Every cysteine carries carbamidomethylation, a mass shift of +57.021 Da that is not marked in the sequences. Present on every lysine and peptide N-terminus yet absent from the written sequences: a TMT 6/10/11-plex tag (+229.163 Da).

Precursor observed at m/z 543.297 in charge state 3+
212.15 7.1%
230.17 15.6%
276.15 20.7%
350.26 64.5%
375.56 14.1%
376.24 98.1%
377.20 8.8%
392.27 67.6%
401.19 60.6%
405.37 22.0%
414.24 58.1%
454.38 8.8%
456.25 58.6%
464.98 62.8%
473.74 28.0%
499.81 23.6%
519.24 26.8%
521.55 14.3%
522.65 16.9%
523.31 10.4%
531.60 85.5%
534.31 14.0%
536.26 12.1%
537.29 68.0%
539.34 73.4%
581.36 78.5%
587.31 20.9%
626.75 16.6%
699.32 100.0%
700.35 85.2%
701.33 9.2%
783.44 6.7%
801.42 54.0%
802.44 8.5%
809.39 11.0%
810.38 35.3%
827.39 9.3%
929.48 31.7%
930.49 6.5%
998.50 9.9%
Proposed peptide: DLELTQCYK (confidence 99%)
Molecular formula: C66[13C]8H120N14[15N]2O22S
Matched intensity: 59%
Species: Homo sapiens
Neutral mass: 1626.869 Da
Ion assignments: y3(2+) at 350.26, y1 at 376.24, y1+i at 377.20, b5-H2O(2+) at 392.27, b5(2+) at 401.19, y4(2+) at 414.24, y5(2+) at 464.98, y6(2+) at 521.55, b7-H2O(2+) at 536.26, p-H2O(3+) at 537.29, y2 at 539.34, b3 at 587.31, b8(2+) at 626.75, y3 at 699.32, b5-H2O at 783.44, b5 at 801.42, b5+i at 802.44, y4 at 827.39, b6 at 929.48, b6+i at 930.49

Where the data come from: Derived from Homo sapiens. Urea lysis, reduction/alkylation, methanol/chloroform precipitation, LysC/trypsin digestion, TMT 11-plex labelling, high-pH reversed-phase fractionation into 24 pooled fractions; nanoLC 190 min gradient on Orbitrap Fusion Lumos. Experimental condition: run type: fraction series; strain: Jurkat; material: cells; health: T-cell acute lymphoblastic leukemia cell line; time: 4 hours; tmt channels: vehicle (DMSO) x3, ALV1 1 µM, ALV2 1 µM; fraction: 4. Protease used: trypsin. Acquired on Orbitrap Fusion Lumos with CID. Expect fragment mass errors of up to 0.5 m/z.